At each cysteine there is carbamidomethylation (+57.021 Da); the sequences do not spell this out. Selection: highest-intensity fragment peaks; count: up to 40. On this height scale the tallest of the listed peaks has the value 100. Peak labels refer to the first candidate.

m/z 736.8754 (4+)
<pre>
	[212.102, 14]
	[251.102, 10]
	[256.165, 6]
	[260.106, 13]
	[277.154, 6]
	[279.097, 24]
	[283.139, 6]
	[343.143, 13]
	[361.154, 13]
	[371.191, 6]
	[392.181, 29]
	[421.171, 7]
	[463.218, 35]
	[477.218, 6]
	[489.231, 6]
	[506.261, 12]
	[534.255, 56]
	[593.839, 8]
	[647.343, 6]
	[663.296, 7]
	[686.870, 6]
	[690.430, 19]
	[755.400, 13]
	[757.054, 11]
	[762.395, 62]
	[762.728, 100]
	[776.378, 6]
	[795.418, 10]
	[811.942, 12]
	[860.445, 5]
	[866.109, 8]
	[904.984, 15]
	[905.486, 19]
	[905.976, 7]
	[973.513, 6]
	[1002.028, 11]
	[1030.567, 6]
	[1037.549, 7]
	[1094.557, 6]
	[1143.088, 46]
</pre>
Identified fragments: 690.430 [y6], 1030.567 [y9 +PQD], 593.839 [y10^2 +R], 686.870 [y12^2 +AD], 755.400 [y13^2 +H], 811.942 [y14^2 +I], 904.984 [y15^2 +W], 973.513 [y16^2 +H], 1002.028 [y17^2 +G], 1037.549 [y18^2 +A], 1094.557 [y19^2 +N], 1143.088 [y20^2 +P], 762.395 [y20^3], 795.418 [y21^3 +V], 256.165 [int IAA], 283.139 [int PNA], 343.143 [int MQT-H2O], 361.154 [int MQT], 477.218 [int PNAGH], 663.296 [int PNAGHW], 762.728 [y20^3 M+1], 905.486 [y15^2 M+1]
Peptide matches:
- AQMQTVPNAGHWIHADRPQDFIAAIR isolated at M+1, probable, 85%
- something else, outside chance, 15%
Formula: C130H199N41O36S | Share of listed intensity explained: 60% | Bond coverage: 13 of 25 | Source protein: sn-1-specific diacylglycerol lipase ABHD11 (ABHD11, Q8NFV4) | Residues: 277-302 | Protein's organism: Homo sapiens | Measured neutral mass: 2943.472 Da (M+1 peak) | Order taken from the database: A1-T5, A15-D16, P18-D20, F21-R26

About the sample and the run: Sample source (organism): Homo sapiens. Sample details: material: colon mucosa biopsy; clinical group: rheumatoid arthritis, gastrointestinal healthy; method: label-free LC-MS/MS, Q Exactive Plus, positive DDA. Enzyme used for proteolysis: trypsin. The spectra were recorded with HCD fragmentation.